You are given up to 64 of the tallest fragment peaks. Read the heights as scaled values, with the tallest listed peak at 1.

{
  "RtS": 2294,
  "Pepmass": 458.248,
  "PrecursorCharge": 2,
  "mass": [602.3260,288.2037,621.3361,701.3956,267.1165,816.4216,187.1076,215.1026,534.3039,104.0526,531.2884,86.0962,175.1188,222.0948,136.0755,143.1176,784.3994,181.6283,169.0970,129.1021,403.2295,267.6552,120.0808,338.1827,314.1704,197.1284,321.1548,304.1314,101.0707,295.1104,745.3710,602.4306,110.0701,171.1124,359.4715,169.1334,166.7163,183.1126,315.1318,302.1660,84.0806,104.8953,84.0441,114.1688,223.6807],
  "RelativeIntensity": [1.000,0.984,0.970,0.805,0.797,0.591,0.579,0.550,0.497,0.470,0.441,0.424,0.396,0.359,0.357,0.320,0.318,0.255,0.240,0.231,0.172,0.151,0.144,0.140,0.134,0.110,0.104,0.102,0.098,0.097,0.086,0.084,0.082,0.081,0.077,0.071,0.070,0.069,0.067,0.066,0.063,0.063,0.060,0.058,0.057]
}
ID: VDVAQDLR (prob. 99%)
Modified residues: none
Calculated monoisotopic mass: 914.4821 Da
Bonds covered: 7 of 7
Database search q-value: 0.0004
Order taken from the database: none
Fragment matches: {"175.1188": "y1", "288.2037": "y2", "403.2295": "y3", "531.2884": "y4", "602.3260": "y5", "701.3956": "y6", "816.4216": "y7", "215.1026": "b2", "314.1704": "b3", "187.1076": "a2", "143.1176": "internal-VA-CO", "171.1124": "internal-VA", "315.1318": "internal-AQD", "84.0441": "imm Q-NH3", "86.0962": "imm L/I", "101.0707": "imm Q"}

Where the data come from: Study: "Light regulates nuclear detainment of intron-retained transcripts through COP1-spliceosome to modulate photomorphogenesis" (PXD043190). The sample was obtained from Arabidopsis thaliana. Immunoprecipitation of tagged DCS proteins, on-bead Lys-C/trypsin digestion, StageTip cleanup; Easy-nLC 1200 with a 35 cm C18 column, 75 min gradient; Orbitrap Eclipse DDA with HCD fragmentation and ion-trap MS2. Digestion: trypsin. Fragmentation by HCD.